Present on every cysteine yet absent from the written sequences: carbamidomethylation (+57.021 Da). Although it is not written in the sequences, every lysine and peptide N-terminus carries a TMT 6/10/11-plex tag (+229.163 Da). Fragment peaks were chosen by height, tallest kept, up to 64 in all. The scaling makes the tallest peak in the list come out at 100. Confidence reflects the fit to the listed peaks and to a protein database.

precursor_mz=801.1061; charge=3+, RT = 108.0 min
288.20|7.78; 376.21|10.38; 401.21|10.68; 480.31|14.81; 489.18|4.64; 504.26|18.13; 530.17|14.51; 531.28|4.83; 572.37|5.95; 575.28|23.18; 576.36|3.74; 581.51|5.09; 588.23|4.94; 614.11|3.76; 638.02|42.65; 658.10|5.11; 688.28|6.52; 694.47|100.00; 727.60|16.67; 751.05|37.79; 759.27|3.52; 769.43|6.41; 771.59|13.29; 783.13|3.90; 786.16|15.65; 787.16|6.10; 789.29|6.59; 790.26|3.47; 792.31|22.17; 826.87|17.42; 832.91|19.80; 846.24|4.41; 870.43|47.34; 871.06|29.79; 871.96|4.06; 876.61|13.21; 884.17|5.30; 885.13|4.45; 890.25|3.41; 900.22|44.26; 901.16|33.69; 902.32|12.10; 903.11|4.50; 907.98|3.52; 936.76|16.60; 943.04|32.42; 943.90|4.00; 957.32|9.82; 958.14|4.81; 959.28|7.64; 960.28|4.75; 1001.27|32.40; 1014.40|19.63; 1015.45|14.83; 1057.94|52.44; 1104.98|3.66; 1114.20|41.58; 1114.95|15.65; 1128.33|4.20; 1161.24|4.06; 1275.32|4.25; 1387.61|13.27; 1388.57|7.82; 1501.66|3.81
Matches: {"ASSIEEISDLILDQQELLR": "high"}
Modifications: only the fixed ones | Calculated mass: 2400.2951 Da | Mass error: +0.6 ppm | Matched intensity: 50% | From protein: Electroneutral sodium bicarbonate exchanger 1 (Slc4a8, Q8JZR6) | Location: 184-202 | Stretches of unproven order: A1-I4, S8-D9
Fragment ions: 288.20 -> y2; 401.21 -> y3; 480.31 -> b7(2+); 530.17 -> y4; 531.28 -> y4+i; 588.23 -> b4; 638.02 -> b10(2+); 658.10 -> y5; 694.47 -> b11(2+); 751.05 -> b12(2+); 786.16 -> y6; 787.16 -> y6+i; 846.24 -> b6; 936.76 -> b15(2+); 959.28 -> b7; 960.28 -> b7+i; 1001.27 -> b16(2+); 1014.40 -> y8; 1015.45 -> y8+i; 1057.94 -> b17(2+); 1104.98 -> b18-18(2+); 1114.20 -> b18(2+); 1161.24 -> b9; 1387.61 -> b11; 1388.57 -> b11+i

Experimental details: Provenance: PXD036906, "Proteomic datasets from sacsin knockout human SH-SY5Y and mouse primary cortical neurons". Sample: Mus musculus. Proteins were cut into peptides with trypsin. Fragmented by CID. Fragment tolerance: 0.5 m/z.